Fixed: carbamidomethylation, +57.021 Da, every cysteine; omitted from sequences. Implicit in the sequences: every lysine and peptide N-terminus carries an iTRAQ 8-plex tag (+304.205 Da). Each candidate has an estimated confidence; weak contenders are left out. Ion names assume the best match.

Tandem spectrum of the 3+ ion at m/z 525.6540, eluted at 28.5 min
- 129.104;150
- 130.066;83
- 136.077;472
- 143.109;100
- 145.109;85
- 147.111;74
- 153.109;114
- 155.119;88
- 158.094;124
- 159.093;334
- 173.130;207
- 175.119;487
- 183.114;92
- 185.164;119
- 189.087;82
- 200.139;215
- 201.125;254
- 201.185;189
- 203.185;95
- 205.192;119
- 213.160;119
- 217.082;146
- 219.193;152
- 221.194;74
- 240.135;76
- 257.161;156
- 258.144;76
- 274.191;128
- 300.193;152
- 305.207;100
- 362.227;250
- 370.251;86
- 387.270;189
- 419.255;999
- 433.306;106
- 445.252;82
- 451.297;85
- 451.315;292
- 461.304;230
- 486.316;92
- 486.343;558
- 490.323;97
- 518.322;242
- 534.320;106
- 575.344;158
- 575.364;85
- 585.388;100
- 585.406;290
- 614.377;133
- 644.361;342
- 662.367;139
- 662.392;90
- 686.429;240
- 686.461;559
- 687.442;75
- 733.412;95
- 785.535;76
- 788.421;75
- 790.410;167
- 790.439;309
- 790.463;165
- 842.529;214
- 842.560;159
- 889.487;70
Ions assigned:
175.119  y1 +R
274.191  y2 +V
387.270  y3 +I
486.343  y4 +V
585.406  y5 +V
686.461  y6 +T
785.535  y7 +V
842.560  y8 +G
419.255  b1 +N
518.322  b2 +V
575.344  b3 +G
662.367  b4 +S
733.412  b5 +A
790.439  b6 +G
889.487  b7 +V
158.094  y1-NH3
257.161  y2-NH3
370.251  y3-NH3
644.361  b4-H2O
490.323  a2
173.130  internal-VT-CO
183.114  internal-VT-H2O
185.164  internal-VI-CO
201.125  internal-VT
213.160  internal-VI
240.135  internal-GVT-H2O
258.144  internal-GVT
300.193  internal-VTV
Proposed sequence: NVGSAGVTVVIVR (almost certain)
Modified residues: only the fixed ones; Formula: C62[13C]7H123N20[15N]O20; Theoretical neutral mass: 1573.9458 Da; Mass error: -3.6 ppm; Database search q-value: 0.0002

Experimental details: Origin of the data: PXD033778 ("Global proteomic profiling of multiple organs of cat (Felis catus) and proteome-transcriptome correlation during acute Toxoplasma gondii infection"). Source species: Felis catus. Experimental condition: time: 7 days post-infection. Cleaved with trypsin. What were the spectra measured on? TripleTOF 5600.